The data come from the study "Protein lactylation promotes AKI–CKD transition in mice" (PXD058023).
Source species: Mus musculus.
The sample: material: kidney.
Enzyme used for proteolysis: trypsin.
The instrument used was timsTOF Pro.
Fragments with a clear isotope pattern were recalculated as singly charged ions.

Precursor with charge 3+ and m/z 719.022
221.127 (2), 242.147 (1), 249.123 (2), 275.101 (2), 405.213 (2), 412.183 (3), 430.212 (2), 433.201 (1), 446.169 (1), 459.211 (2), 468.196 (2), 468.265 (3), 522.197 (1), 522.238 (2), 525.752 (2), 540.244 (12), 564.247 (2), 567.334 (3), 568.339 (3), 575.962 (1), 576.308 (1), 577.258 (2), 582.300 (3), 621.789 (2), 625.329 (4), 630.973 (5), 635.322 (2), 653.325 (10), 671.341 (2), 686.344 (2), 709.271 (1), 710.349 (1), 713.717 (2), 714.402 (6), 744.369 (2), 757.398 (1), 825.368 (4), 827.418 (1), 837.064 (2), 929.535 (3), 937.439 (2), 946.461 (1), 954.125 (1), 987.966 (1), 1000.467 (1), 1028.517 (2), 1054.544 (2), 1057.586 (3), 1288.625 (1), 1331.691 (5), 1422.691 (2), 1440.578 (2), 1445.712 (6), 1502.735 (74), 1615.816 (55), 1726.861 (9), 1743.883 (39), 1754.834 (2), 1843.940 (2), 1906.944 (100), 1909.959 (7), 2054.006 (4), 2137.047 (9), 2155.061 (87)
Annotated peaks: y15 = 1906.94, prec = 2155.06, y12 = 1502.74, y13 = 1615.82, y14 = 1743.88, b4 = 540.24, b5 = 653.33, y14-NH3 = 1726.86, y6 = 714.40, y11 = 1445.71, a5 = 625.33, b7 = 825.37, y16 = 2054.01, b3 = 412.18, y4 = 468.27, y8 = 1057.59, y5 = 567.33, b5-H2O = 635.32, b2 = 249.12, a2 = 221.13, int(YQI) = 405.21, b4-H2O = 522.24, b6 = 710.35, int(QI) = 242.15
Top candidate: TFYQIGDSWEK[hydroxyisobutyryl]FVHGVR [90%]
PTMs: hydroxyisobutyrylation on K11
Bond coverage: 11 of 16
Taxon: Mus musculus
Observed mass: 2154.044 Da